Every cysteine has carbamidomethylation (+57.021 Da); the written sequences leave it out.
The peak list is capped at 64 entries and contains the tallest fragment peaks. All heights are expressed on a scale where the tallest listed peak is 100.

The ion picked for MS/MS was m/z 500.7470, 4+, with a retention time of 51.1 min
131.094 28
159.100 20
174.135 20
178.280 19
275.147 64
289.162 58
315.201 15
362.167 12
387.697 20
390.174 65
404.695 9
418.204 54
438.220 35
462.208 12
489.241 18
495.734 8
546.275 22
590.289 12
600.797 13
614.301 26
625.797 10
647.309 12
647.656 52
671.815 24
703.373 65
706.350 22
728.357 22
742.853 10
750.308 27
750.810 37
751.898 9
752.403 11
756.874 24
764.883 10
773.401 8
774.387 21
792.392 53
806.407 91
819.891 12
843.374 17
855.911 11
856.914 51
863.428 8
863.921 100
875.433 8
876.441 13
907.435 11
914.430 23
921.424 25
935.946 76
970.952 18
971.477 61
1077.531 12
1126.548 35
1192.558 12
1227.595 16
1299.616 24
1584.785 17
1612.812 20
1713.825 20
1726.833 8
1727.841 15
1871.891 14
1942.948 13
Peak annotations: z1 at 131.094, c1 at 174.135, z3 at 275.147, c2 at 289.162, z7++ at 387.697, z4 at 390.174, c3 at 418.204, z8++ at 438.220, c4 at 489.241, z9++ at 495.734, z5 at 546.275, c5 at 590.289, c11++ at 614.301, c12++ at 671.815, c6 at 703.373, z13++ at 706.350, c13++ at 728.357, z14++ at 756.874, z7 at 774.387, z15++ at 792.392, c14++ at 806.407, z16++ at 856.914, c15++ at 863.921, z8 at 875.433, z8+H at 876.441, c16++ at 907.435, z17++ at 914.430, c17++ at 935.946, c10 at 1126.548, c11 at 1227.595, z12+H at 1299.616, z15+H at 1584.785, z16+H at 1713.825, c15 at 1726.833, c15 isotope at 1727.841
Top candidate: RDEATLNPPDTDIRDSGK
Probability correct: 99%
PTMs: none
Chemical formula: C81H134N26O33
Theoretical neutral mass: 1998.9607 Da
Error: -0.9 ppm
Intensity explained: 70%
Bonds covered: 15 of 17
Protein's organism: Mus musculus
Neutral mass: 1998.959 Da
Order taken from the database: N7-P9

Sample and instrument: In terms of species, the sample is from Mus musculus. Sample conditions: material: hippocampal synaptosomes; treatment: DSSO cross-linking. The proteins were cleaved with trypsin. The spectra come from LTQ Orbitrap, and fragmentation was by ETD.